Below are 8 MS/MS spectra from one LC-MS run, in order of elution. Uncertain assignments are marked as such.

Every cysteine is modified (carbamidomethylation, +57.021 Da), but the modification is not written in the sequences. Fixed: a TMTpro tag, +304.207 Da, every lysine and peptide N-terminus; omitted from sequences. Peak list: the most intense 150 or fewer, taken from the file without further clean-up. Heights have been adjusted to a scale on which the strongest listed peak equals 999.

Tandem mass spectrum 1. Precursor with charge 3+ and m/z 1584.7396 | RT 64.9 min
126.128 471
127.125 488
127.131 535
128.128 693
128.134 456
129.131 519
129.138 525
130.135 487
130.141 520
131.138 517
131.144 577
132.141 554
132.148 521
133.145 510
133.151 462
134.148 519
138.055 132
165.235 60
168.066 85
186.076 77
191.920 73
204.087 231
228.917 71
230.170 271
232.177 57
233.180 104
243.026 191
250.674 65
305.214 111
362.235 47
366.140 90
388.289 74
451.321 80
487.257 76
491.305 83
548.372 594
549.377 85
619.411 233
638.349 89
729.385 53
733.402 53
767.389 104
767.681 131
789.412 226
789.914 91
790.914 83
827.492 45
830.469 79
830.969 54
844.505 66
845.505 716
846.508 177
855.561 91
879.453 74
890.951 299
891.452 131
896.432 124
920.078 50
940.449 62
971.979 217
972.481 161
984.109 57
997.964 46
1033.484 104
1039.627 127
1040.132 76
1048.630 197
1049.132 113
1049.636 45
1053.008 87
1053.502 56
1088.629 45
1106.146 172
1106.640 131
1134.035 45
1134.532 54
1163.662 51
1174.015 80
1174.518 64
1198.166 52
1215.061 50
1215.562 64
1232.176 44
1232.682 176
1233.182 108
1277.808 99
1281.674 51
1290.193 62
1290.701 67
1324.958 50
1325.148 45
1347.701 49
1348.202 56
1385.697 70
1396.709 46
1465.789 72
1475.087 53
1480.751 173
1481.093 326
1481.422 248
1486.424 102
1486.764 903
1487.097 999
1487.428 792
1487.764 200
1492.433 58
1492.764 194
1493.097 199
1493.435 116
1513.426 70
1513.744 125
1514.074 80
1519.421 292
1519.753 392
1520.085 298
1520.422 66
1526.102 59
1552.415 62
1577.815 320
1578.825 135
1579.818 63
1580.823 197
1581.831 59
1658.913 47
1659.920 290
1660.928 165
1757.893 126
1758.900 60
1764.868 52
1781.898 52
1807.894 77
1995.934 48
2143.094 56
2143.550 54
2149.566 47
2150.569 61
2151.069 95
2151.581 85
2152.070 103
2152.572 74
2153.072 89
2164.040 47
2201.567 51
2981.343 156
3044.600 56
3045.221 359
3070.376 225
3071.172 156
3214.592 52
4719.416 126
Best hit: GFEEEHKDS(ph)DDDS(ph)S(ph)DDEQEKKPEAPK
How sure: 95%
Runners-up: n/a
Mass error: +1.8 ppm | From protein: Splicing factor 3B subunit 2 (Sf3b2, Q3UJB0) | Order taken from the database: F2-E3, S9-S14, P22-E23
Interpreted peaks: [(126.128, "reporter ion"), (127.125, "reporter ion"), (127.131, "reporter ion"), (128.128, "reporter ion"), (128.134, "reporter ion"), (129.131, "reporter ion"), (129.138, "reporter ion"), (130.135, "reporter ion"), (130.141, "reporter ion"), (131.138, "reporter ion"), (131.144, "reporter ion"), (132.141, "reporter ion"), (132.148, "reporter ion"), (133.145, "reporter ion"), (133.151, "reporter ion"), (134.148, "reporter ion"), (305.214, "cleaved tag"), (362.235, "b1"), (451.321, "y1"), (548.372, "y2"), (549.377, "y2 M+1"), (619.411, "y3"), (638.349, "b3"), (733.402, "b7^2"), (767.389, "b4"), (827.492, "y5-18"), (845.505, "y5"), (846.508, "y5 M+1"), (855.561, "y7^2"), (896.432, "b5"), (920.078, "y8^2"), (940.449, "b11-98^2"), (984.109, "y9^2"), (997.964, "b12-98^2"), (1033.484, "b6"), (1039.627, "y10-18^2"), (1040.132, "y10-18^2 M+1"), (1048.630, "y10^2"), (1049.132, "y10^2 M+1"), (1049.636, "y10^2 M+2"), (1106.146, "y11^2"), (1106.640, "y11^2 M+1"), (1163.662, "y12^2"), (1198.166, "y13-98^2"), (1277.808, "y6"), (1281.674, "y14-98^2"), (1465.789, "b7"), (1580.823, "b8"), (1581.831, "b8 M+1"), (1764.868, "b10-98")]

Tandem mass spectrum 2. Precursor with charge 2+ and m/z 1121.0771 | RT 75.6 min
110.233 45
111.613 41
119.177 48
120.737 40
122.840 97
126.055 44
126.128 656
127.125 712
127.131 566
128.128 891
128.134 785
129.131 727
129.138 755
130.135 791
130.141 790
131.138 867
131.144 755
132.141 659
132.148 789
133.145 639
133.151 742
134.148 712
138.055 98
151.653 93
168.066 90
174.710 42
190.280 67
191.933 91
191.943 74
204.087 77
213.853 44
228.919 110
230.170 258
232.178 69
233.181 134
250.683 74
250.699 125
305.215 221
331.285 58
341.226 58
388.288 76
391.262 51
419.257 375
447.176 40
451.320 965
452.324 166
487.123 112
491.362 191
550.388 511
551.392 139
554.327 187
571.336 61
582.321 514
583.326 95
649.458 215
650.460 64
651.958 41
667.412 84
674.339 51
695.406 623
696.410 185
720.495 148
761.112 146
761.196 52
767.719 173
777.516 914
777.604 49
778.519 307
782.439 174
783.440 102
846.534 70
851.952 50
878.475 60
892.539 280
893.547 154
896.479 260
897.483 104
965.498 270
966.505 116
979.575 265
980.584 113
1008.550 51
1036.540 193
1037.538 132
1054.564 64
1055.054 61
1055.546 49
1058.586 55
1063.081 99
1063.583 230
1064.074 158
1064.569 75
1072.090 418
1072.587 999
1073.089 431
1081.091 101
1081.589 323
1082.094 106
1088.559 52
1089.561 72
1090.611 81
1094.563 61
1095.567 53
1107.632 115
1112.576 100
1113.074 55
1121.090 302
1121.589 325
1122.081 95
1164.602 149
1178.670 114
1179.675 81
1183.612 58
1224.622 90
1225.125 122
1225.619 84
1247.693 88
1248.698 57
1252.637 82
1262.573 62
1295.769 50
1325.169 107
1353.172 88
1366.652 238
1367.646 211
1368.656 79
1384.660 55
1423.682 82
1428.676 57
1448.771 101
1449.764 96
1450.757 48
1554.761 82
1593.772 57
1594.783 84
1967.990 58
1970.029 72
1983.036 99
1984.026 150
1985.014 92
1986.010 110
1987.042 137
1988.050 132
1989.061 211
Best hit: NYISNSAQS(ph)N(deam)GAVVK
How sure: 90%
Runners-up: n/a
Mass error: +2.7 ppm | Order taken from the database: S6-S9
Interpreted peaks: [(126.128, "reporter ion"), (127.125, "reporter ion"), (127.131, "reporter ion"), (128.128, "reporter ion"), (128.134, "reporter ion"), (129.131, "reporter ion"), (129.138, "reporter ion"), (130.135, "reporter ion"), (130.141, "reporter ion"), (131.138, "reporter ion"), (131.144, "reporter ion"), (132.141, "reporter ion"), (132.148, "reporter ion"), (133.145, "reporter ion"), (133.151, "reporter ion"), (134.148, "reporter ion"), (305.215, "cleaved tag"), (391.262, "a1"), (419.257, "b1"), (451.320, "y1"), (452.324, "y1 M+1"), (550.388, "y2"), (551.392, "y2 M+1"), (554.327, "a2"), (582.321, "b2"), (583.326, "b2 M+1"), (649.458, "y3"), (650.460, "y3 M+1"), (667.412, "a3"), (695.406, "b3"), (696.410, "b3 M+1"), (720.495, "y4"), (777.516, "y5"), (778.519, "y5 M+1"), (782.439, "b4"), (783.440, "b4 M+1"), (878.475, "b5-18"), (892.539, "y6"), (893.547, "y6 M+1"), (896.479, "b5"), (897.483, "b5 M+1"), (965.498, "b6-18"), (966.505, "b6-18 M+1"), (1036.540, "b7-18"), (1037.538, "b7-18 M+1"), (1072.090, "p-98^2"), (1072.587, "p-98^2 M+1"), (1073.089, "p-98^2 M+2"), (1164.602, "b8-18"), (1247.693, "y10-98"), (1248.698, "y10-98 M+1"), (1366.652, "b10-98"), (1367.646, "b10-98 M+1"), (1368.656, "b10-98 M+2"), (1423.682, "b11-98"), (1448.771, "y12-98"), (1449.764, "y12-98 M+1"), (1450.757, "y12-98 M+2"), (1593.772, "b13-98"), (1594.783, "b13-98 M+1")]

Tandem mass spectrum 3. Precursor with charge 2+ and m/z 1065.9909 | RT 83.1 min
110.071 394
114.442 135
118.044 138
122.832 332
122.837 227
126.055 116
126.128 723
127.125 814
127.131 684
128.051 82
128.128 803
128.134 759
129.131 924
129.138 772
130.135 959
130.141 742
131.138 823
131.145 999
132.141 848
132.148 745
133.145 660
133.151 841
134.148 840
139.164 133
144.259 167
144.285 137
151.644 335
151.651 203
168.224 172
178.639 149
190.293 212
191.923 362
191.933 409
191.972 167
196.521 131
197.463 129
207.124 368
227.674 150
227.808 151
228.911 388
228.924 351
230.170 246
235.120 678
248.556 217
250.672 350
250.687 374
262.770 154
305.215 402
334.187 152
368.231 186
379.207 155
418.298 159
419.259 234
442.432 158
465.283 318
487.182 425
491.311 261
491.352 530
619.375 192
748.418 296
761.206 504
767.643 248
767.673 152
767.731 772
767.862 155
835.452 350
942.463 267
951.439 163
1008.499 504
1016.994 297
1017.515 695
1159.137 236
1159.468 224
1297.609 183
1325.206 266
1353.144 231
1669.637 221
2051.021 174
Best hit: NVTESS(ph)SFSGGDNPHVL
How sure: 40%
Runners-up: NVTESSS(ph)FSGGDNPHVL - 30%; NVTESSSFS(ph)GGDNPHVL - 15%
These differ only in where the modification sits.
From protein: Myelin-associated glycoprotein (Mag, P20917)
Interpreted peaks (first sequence): [(110.071, "Imm-H"), (126.128, "reporter ion"), (127.125, "reporter ion"), (127.131, "reporter ion"), (128.128, "reporter ion"), (128.134, "reporter ion"), (129.131, "reporter ion"), (129.138, "reporter ion"), (130.135, "reporter ion"), (130.141, "reporter ion"), (131.138, "reporter ion"), (131.145, "reporter ion"), (132.141, "reporter ion"), (132.148, "reporter ion"), (133.145, "reporter ion"), (133.151, "reporter ion"), (134.148, "reporter ion"), (305.215, "cleaved tag"), (368.231, "y3"), (419.259, "b1"), (465.283, "y4"), (619.375, "b3"), (748.418, "b4"), (835.452, "b5"), (1016.994, "p-98^2")]

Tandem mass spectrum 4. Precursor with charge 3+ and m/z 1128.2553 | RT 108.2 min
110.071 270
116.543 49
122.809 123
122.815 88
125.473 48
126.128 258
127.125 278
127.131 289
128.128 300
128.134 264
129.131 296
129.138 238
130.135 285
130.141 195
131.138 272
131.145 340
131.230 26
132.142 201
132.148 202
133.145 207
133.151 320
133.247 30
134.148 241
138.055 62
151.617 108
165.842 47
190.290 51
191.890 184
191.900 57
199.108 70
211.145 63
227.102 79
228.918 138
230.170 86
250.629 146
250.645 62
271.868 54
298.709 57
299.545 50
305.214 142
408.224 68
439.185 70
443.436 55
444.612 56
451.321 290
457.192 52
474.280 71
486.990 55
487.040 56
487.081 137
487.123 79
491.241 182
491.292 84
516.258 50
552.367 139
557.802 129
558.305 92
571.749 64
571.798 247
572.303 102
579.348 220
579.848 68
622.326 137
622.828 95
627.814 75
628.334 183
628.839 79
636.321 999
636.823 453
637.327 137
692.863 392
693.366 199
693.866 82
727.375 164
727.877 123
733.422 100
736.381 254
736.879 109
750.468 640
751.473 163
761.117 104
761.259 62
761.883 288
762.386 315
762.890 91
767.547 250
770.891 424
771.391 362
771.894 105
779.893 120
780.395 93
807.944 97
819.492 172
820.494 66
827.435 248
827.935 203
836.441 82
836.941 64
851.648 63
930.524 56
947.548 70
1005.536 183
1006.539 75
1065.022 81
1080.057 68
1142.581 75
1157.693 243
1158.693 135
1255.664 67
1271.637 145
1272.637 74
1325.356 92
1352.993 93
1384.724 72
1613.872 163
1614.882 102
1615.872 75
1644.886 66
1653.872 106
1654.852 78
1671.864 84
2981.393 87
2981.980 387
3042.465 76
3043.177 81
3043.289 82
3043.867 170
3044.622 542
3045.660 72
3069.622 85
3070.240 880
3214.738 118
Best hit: WIEGTNHEISSLPETEPLQS(ph)PTTK
How sure: 98%
Runners-up: n/a
Mass error: +13.3 ppm | From protein: Rap1 GTPase-activating protein 1 (Rap1gap, A2ALS5) | Termini: one end was not made by the enzyme | Order taken from the database: I2-E3, G4-N6, P13-E16, P17-S20, P21-T22
Interpreted peaks: [(110.071, "Imm-H"), (126.128, "reporter ion"), (127.125, "reporter ion"), (127.131, "reporter ion"), (128.128, "reporter ion"), (128.134, "reporter ion"), (129.131, "reporter ion"), (129.138, "reporter ion"), (130.135, "reporter ion"), (130.141, "reporter ion"), (131.138, "reporter ion"), (131.145, "reporter ion"), (132.142, "reporter ion"), (132.148, "reporter ion"), (133.145, "reporter ion"), (133.151, "reporter ion"), (134.148, "reporter ion"), (199.108, "int PT"), (211.145, "int LP"), (227.102, "int PE"), (305.214, "cleaved tag"), (451.321, "y1"), (457.192, "int PETE"), (474.280, "y6-98^2"), (491.292, "b1"), (552.367, "y2"), (571.798, "b7^2"), (572.303, "b7^2 M+1"), (579.348, "y8-98^2"), (579.848, "y8-98^2 M+1"), (627.814, "b8-17^2"), (628.334, "y8^2"), (628.839, "y8^2 M+1"), (636.321, "b8^2"), (636.823, "b8^2 M+1"), (637.327, "b8^2 M+2"), (692.863, "b9^2"), (693.366, "b9^2 M+1"), (693.866, "b9^2 M+2"), (727.375, "b10-18^2"), (727.877, "b10-18^2 M+1"), (733.422, "b3"), (736.381, "b10^2"), (736.879, "b10^2 M+1"), (750.468, "y4"), (751.473, "y4 M+1"), (770.891, "b11-18^2"), (771.391, "b11-18^2 M+1"), (771.894, "b11-18^2 M+2"), (779.893, "b11^2"), (780.395, "b11^2 M+1"), (819.492, "y5-98"), (820.494, "y5-98 M+1"), (827.435, "b12-18^2"), (827.935, "b12-18^2 M+1"), (836.441, "b12^2"), (836.941, "b12^2 M+1"), (947.548, "y6-98"), (1005.536, "b6"), (1006.539, "b6 M+1"), (1142.581, "b7"), (1157.693, "y8-98"), (1158.693, "y8-98 M+1"), (1255.664, "y8"), (1271.637, "b8"), (1272.637, "b8 M+1"), (1384.724, "b9"), (1613.872, "y12-98"), (1614.882, "y12-98 M+1"), (1615.872, "y12-98 M+2"), (1653.872, "b12-18"), (1654.852, "b12-17"), (1671.864, "b12")]

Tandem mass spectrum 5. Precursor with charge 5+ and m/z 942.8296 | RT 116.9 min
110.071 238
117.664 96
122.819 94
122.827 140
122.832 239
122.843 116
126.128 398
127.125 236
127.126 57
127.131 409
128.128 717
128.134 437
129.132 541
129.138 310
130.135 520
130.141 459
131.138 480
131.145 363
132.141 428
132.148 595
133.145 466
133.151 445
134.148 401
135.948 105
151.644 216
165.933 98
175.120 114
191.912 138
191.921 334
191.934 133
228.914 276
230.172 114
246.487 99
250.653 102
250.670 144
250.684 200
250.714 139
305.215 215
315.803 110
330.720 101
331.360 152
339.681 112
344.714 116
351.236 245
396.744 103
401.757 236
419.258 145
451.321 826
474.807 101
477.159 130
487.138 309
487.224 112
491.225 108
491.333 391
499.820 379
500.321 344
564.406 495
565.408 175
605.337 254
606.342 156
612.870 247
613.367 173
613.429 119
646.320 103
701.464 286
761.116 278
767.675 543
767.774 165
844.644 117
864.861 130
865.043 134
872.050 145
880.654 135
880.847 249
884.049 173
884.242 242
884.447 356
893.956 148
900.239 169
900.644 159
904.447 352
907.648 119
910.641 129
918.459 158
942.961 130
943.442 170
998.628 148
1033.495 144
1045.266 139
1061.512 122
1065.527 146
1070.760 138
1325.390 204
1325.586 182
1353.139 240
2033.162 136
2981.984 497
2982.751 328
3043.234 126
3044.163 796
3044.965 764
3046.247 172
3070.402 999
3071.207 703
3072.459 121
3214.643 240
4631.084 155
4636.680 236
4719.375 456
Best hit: NWPSDEM(ox)PDFPKS(ph)DDS(ph)KSS(ph)S(ph)PEPVTHLK
How sure: 25%
Runners-up: NWPSDEM(ox)PDFPKSDDS(ph)KS(ph)S(ph)S(ph)PEPVTHLK - 20%; NWPSDEM(ox)PDFPKS(ph)DDSKS(ph)S(ph)S(ph)PEPVTHLK - 20%; NWPSDEM(ox)PDFPKS(ph)DDS(ph)KS(ph)SS(ph)PEPVTHLK - 15%
These differ only in where the modification sits.
Interpreted peaks (first sequence): [(110.071, "Imm-H"), (126.128, "reporter ion"), (127.125, "reporter ion"), (127.126, "reporter ion"), (127.131, "reporter ion"), (128.128, "reporter ion"), (128.134, "reporter ion"), (129.132, "reporter ion"), (129.138, "reporter ion"), (130.135, "reporter ion"), (130.141, "reporter ion"), (131.138, "reporter ion"), (131.145, "reporter ion"), (132.141, "reporter ion"), (132.148, "reporter ion"), (133.145, "reporter ion"), (133.151, "reporter ion"), (134.148, "reporter ion"), (305.215, "cleaved tag"), (351.236, "y3^2"), (401.757, "y4^2"), (419.258, "b1"), (451.321, "y1"), (499.820, "y6^2"), (500.321, "y6^2 M+1"), (564.406, "y2"), (565.408, "y2 M+1"), (605.337, "b2"), (606.342, "b2 M+1"), (612.870, "y8^2"), (613.367, "y8^2 M+1"), (701.464, "y3"), (904.447, "b5"), (998.628, "y6"), (1033.495, "b6")]

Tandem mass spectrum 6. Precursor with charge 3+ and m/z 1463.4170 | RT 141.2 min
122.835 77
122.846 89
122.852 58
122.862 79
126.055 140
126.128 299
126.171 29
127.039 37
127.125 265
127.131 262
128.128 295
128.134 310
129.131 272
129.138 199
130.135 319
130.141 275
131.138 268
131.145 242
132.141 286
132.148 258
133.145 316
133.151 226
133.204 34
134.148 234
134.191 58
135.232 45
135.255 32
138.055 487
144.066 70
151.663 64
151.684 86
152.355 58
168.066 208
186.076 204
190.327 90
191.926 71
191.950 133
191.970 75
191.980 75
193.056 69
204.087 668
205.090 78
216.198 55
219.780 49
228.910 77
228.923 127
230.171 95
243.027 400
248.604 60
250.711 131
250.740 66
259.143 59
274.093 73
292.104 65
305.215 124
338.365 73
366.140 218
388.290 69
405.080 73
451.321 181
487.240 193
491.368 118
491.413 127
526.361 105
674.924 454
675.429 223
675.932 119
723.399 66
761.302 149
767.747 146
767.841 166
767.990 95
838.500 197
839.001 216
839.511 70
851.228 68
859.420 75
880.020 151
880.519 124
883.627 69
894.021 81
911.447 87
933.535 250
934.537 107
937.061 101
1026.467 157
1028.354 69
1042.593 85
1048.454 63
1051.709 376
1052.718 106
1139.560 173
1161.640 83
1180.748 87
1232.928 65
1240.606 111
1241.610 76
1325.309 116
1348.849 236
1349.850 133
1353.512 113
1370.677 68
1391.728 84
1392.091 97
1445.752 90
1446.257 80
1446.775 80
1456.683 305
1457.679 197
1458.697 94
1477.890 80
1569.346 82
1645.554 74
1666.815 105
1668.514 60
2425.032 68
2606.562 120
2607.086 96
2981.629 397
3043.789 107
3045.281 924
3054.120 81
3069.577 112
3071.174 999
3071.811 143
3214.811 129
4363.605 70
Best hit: GGFTEDDLTTDPLLSTS(ph)PSVIT(ph)PTEPAEPAKK as its M+1 isotope
How sure: 55%
Runners-up: GGFTEDDLTTDPLLSTSPS(ph)VIT(ph)PTEPAEPAKK as its M+1 isotope - 25%
These differ only in where the modification sits.
Interpreted peaks (first sequence): [(126.128, "reporter ion"), (127.125, "reporter ion"), (127.131, "reporter ion"), (128.128, "reporter ion"), (128.134, "reporter ion"), (129.131, "reporter ion"), (129.138, "reporter ion"), (130.135, "reporter ion"), (130.141, "reporter ion"), (131.138, "reporter ion"), (131.145, "reporter ion"), (132.141, "reporter ion"), (132.148, "reporter ion"), (133.145, "reporter ion"), (133.151, "reporter ion"), (134.148, "reporter ion"), (305.215, "cleaved tag"), (451.321, "y1"), (526.361, "y4^2"), (674.924, "y7^2"), (675.429, "y7^2 M+1"), (675.932, "y7^2 M+2"), (838.500, "y10^2"), (839.001, "y10^2 M+1"), (880.020, "y11-98^2"), (880.519, "y11-98^2 M+1"), (883.627, "y2"), (911.447, "b6"), (1026.467, "b7"), (1051.709, "y4"), (1052.718, "y4 M+1"), (1139.560, "b8"), (1161.640, "y16-98^2"), (1180.748, "y5"), (1240.606, "b9"), (1241.610, "b9 M+1"), (1348.849, "y7"), (1349.850, "y7 M+1"), (1456.683, "b11"), (1457.679, "b11 M+1"), (1477.890, "y8"), (1666.815, "b13")]

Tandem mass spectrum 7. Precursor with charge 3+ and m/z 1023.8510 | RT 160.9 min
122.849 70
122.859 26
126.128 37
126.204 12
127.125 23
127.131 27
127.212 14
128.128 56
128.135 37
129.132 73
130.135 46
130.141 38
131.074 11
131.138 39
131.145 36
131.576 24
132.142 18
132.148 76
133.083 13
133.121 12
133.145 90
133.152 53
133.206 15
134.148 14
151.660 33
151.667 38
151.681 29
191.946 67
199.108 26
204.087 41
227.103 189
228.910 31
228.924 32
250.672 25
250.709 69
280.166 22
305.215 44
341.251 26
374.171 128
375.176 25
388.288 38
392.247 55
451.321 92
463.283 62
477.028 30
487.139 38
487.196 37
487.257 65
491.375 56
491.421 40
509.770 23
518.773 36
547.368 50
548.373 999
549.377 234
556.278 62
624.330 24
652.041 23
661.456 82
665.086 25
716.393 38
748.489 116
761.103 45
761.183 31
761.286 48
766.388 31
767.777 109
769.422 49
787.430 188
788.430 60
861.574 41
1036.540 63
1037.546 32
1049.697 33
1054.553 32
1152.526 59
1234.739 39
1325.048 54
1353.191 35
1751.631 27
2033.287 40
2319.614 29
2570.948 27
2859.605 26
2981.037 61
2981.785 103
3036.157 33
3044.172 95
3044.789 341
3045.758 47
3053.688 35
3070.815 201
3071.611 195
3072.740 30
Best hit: SAPSS(ph)APST(ph)PLSTDAPEFLSIPK as its M+1 isotope
How sure: 40%
Runners-up: SAPS(ph)SAPST(ph)PLSTDAPEFLSIPK as its M+1 isotope - 15%; SAPSS(ph)APS(ph)TPLSTDAPEFLSIPK as its M+1 isotope - 10%; SAPSSAPS(ph)T(ph)PLSTDAPEFLSIPK as its M+1 isotope - 10%
These differ only in where the modification sits.
Interpreted peaks (first sequence): [(126.128, "reporter ion"), (127.125, "reporter ion"), (127.131, "reporter ion"), (128.128, "reporter ion"), (128.135, "reporter ion"), (129.132, "reporter ion"), (130.135, "reporter ion"), (130.141, "reporter ion"), (131.138, "reporter ion"), (131.145, "reporter ion"), (132.142, "reporter ion"), (132.148, "reporter ion"), (133.145, "reporter ion"), (133.152, "reporter ion"), (134.148, "reporter ion"), (305.215, "cleaved tag"), (374.171, "int PEF"), (375.176, "int PEF M+1"), (392.247, "b1"), (451.321, "y1"), (463.283, "b2"), (487.257, "int PEFL"), (548.373, "y2"), (549.377, "y2 M+1"), (661.456, "y3"), (716.393, "b5-98"), (748.489, "y4"), (787.430, "b6-98"), (788.430, "b6-98 M+1"), (861.574, "y5"), (1152.526, "b9-98"), (1234.739, "y8")]

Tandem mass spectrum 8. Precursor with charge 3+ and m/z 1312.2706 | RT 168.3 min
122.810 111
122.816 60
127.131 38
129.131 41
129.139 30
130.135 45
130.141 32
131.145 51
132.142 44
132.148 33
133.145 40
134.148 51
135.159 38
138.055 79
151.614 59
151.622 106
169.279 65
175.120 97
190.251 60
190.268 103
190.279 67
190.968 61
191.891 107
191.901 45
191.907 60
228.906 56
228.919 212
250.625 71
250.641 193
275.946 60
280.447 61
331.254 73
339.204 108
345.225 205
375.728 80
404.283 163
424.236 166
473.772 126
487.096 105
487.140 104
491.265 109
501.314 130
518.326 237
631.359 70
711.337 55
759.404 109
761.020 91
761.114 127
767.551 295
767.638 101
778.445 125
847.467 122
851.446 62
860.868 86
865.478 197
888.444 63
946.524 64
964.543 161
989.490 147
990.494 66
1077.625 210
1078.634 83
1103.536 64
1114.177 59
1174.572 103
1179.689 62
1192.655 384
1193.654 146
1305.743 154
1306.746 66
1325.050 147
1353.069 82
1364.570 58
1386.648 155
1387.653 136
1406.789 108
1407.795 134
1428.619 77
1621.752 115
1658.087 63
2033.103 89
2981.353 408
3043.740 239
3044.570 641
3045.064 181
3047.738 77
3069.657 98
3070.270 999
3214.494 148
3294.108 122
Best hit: VNPYSVIDITPLQEDQPS(ph)S(ph)PDANTEEEGVGLR as its M+1 isotope
How sure: 80%
Runners-up: VNPYSVIDITPLQ(deam)EDQPS(ph)S(ph)PDANTEEEGVGLR - 5%; VNPYSVIDITPLQEDQ(deam)PS(ph)S(ph)PDANTEEEGVGLR - 5%
Either deamidation, or the instrument picked a heavier isotope.
From protein: Rho guanine nucleotide exchange factor 10 (Arhgef10, Q8C033)
Interpreted peaks (first sequence): [(127.131, "reporter ion"), (129.131, "reporter ion"), (129.139, "reporter ion"), (130.135, "reporter ion"), (130.141, "reporter ion"), (131.145, "reporter ion"), (132.142, "reporter ion"), (132.148, "reporter ion"), (133.145, "reporter ion"), (134.148, "reporter ion"), (135.159, "reporter ion"), (175.120, "y1"), (339.204, "int PLQ"), (345.225, "y3"), (404.283, "b1"), (501.314, "y5"), (518.326, "b2"), (711.337, "int PLQEDQ"), (759.404, "y7"), (778.445, "b4"), (847.467, "b5-18"), (865.478, "b5"), (888.444, "y8"), (946.524, "b6-18"), (964.543, "b6"), (989.490, "y9"), (990.494, "y9 M+1"), (1077.625, "b7"), (1078.634, "b7 M+1"), (1103.536, "y10"), (1174.572, "y11"), (1192.655, "b8"), (1193.654, "b8 M+1"), (1305.743, "b9"), (1306.746, "b9 M+1"), (1386.648, "y13"), (1387.653, "y13 M+1"), (1406.789, "b10"), (1407.795, "b10 M+1")]

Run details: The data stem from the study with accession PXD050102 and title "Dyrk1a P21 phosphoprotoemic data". Biological source: Mus musculus. The protein sample was treated with trypsin for digestion. Instrument: Orbitrap Fusion; fragmentation: HCD.